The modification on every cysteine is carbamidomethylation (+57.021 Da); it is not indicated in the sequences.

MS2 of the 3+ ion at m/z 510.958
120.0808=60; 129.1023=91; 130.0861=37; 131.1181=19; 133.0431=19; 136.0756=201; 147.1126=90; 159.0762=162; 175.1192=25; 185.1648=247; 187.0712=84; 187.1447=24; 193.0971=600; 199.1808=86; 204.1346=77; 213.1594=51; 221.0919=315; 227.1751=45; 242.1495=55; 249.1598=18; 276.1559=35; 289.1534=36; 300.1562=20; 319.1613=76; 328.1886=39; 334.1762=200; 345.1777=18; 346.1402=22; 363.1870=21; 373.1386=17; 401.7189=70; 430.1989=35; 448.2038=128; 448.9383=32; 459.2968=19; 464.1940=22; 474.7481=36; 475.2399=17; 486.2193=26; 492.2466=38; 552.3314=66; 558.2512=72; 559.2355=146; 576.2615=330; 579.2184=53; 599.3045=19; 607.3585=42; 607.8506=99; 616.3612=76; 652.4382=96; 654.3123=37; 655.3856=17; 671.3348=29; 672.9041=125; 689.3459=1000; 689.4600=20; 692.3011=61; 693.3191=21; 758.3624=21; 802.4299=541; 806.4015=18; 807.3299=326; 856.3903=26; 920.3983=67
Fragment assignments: y1-H2O at 129.10; y1-NH3 at 130.09; y1 at 147.11; a2 at 159.08; b2 at 187.07; b3 at 300.16; y12^3+ at 448.94; y8^2+ at 459.30; y10^2+ at 552.33; y11-H2O^2+ at 607.36; y11-NH3^2+ at 607.85; y11^2+ at 616.36; y6 at 652.44; y12^2+ at 672.90
Best hit: DALQGEHKPPVLVK (0.90)
Formula: C69H115N19O20; Monoisotopic mass: 1529.8566 Da; Explained intensity: 16%; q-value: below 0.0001; Observed mass: 1529.852 Da
Likely co-fragmented peptide: GYILQEDGK, 2+, precursor 511.76. Ions: y2 at 204.13; b2 at 221.09; y3 at 319.16; b3 at 334.18; y4 at 448.20; y5 at 576.26; y6 at 689.35; y7 at 802.43

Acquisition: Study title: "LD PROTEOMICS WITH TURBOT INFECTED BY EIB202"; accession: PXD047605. Derived from Scophthalmus maximus. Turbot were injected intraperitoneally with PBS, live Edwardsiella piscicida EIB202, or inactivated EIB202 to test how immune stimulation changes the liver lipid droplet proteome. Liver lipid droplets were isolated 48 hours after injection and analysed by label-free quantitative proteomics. Conditions of this sample: material: liver lipid droplets; time: 48 hours post-injection; treatment: PBS injection (control). Digest: trypsin. Fragmentation by HCD; spectra measured on Q Exactive HF.